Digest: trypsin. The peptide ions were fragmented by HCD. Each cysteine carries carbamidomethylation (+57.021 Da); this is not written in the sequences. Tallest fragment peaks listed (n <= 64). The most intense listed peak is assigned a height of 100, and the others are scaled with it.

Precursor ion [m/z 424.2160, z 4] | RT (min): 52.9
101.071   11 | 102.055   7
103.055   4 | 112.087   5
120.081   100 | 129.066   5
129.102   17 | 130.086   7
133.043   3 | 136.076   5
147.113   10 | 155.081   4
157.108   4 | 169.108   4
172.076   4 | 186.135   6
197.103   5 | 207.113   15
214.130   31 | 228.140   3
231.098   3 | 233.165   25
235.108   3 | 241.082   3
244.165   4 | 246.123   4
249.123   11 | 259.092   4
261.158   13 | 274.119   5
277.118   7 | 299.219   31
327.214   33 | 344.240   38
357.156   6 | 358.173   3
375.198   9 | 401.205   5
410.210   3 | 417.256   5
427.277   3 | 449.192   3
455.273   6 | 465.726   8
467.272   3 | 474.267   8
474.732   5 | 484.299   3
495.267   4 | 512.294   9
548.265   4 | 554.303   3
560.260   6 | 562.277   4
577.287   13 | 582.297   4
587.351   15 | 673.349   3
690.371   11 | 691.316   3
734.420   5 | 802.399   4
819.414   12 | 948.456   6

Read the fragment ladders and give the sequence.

With m/z 424.2160 and charge 4+, the precursor has a neutral mass of 1692.835 Da.

For the y series, read from the C-terminus and start from water plus a proton (19.018):
y1 147.113: +128.095 = K
y2 261.158: +114.045 = N
y3 417.256: +156.098 = R
y4 577.287: +160.031 = C(+57.02)
y5 690.371: +113.084 = L/I
y6 819.414: +129.043 = E
y7 948.456: +129.042 = E
End of the y ladder to MH+: 745.39 = an unassigned stretch

The b series goes from the N-terminus, and its starting value is a proton (1.007):
b2 214.130: +213.123 = possibly G + R, or N + V
b3 327.214: +113.084 = L/I
b4 455.273: +128.059 = Q
b5 512.294: +57.021 = G

From b 512.294, y 948.456 and the neutral mass: 234.10 = possibly A + Y, or F + S, or H + P

Combined: [213.123 Da]LQG[234.10 Da]EELCRNK. These steps give only the mass of each gap. Mass does not tell L from I, so L stands for either.

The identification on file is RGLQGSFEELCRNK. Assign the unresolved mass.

The gap of 213.123 is RG, calculated 213.123.
The gap of 234.10 is SF, calculated 234.100.
Its calculated mass is 1692.837 Da, and the precursor gives 1692.835.

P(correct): 0.99
Fragment annotation:
y1: 147.113
y2: 261.158
y3: 417.256
y4: 577.287
y5: 690.371
y6: 819.414
y6(2+): 410.210
y7: 948.456
y7(2+): 474.732
y8(2+): 548.265
b2: 214.130
b3: 327.214
b4: 455.273
b4(2+): 228.140
b5: 512.294
y1-H2O: 129.102
y1-NH3: 130.086
y4-NH3: 560.260
y5-NH3: 673.349
y6-H2O(2+): 401.205
y7-H2O(2+): 465.726
b2-NH3: 197.103
b5-NH3: 495.267
b6-NH3: 582.297
a2: 186.135
a3: 299.219
a4: 427.277
a5: 484.299
int SF-CO: 207.113
int EE-CO: 231.098
int SF: 235.108
int EE-H2O: 241.082
int FE-CO: 249.123
int EE: 259.092
int FE: 277.118
immonium Q: 101.071
immonium E: 102.055
immonium R-NH3: 112.087
immonium F: 120.081
immonium C(cam): 133.043
Probably mixed in: LFLVNNK/2 at m/z 424.26, with y3 375.198, y4 474.267, b5 587.351, y6 734.420